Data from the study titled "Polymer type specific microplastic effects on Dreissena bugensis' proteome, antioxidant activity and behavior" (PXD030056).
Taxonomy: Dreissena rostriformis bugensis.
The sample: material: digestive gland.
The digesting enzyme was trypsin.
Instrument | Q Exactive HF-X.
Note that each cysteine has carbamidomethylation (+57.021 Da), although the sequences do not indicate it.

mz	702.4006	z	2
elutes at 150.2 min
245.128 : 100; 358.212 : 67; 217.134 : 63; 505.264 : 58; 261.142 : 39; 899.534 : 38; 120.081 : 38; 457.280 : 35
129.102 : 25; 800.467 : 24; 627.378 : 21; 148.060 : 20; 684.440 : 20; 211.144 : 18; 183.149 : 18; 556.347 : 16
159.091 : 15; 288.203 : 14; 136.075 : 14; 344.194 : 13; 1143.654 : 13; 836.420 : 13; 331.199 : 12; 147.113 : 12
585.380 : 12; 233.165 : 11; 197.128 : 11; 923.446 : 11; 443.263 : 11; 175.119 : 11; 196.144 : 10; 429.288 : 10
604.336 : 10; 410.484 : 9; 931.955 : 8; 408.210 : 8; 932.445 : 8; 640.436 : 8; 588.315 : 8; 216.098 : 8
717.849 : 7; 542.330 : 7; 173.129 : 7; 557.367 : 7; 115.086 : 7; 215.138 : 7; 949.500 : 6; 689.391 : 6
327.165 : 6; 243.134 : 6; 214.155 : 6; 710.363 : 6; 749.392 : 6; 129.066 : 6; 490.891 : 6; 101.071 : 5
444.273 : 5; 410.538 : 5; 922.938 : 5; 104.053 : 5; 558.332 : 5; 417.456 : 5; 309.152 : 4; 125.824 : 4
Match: TNKPLFVVPFLE (secure)
PTMs: none
Molecular formula: C69H106N14O17
Calculated monoisotopic mass: 1402.7860 Da
Precursor error: +0.4 ppm
Explained intensity: 41%
Cleavages seen: 7 of 11
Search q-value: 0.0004
Precursor neutral mass: 1402.787 Da
Ions assigned: internal PLF at 358.212 | y(4) at 505.264 | y(2) at 261.142 | b(8) at 899.534 | imm(F) at 120.081 | internal PLFV at 457.280 | b(7) at 800.467 | y(1) at 148.060 | internal PLFVV at 556.347 | b(3) at 344.194 | b(10) at 1143.654 | internal FVVP at 443.263 | y(5) at 604.336 | y(3) at 408.210 | b(2) at 216.098 | b(3)-NH3 at 327.165 | y(2)-H2O at 243.134